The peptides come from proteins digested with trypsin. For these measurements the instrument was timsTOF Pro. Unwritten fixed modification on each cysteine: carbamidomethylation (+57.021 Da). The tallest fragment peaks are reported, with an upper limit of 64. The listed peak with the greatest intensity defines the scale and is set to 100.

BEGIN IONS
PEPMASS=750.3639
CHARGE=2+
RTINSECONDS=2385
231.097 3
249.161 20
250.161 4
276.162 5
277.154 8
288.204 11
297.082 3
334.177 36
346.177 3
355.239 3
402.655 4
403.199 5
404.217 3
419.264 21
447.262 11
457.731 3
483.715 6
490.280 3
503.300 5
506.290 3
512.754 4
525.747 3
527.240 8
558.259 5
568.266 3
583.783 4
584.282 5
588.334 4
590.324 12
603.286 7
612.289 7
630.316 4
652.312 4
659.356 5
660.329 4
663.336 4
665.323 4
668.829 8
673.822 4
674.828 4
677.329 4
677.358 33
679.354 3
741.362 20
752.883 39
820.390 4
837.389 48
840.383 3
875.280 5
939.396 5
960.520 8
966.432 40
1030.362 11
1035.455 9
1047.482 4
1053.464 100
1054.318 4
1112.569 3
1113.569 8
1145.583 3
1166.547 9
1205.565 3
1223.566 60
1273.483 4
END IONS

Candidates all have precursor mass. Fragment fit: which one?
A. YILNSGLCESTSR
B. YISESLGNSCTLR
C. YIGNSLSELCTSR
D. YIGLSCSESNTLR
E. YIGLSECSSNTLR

(E)

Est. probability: 99%
Ion assignments:
mz,ion
288.204,y2
503.300,y4
590.324,y5
677.358,y6
837.389,y7
966.432,y8
483.715,y8++
1053.464,y9
527.240,y9++
1166.547,y10
583.783,y10++
1223.566,y11
612.289,y11++
668.829,y12++
277.154,b2
334.177,b3
447.262,b4
663.336,b6
659.356,y6-H2O
660.329,y6-NH3
1035.455,y9-H2O
1205.565,y11-H2O
603.286,y11-H2O++
249.161,a2
419.264,a4
741.362,p-H2O++
584.282,y10++ isotope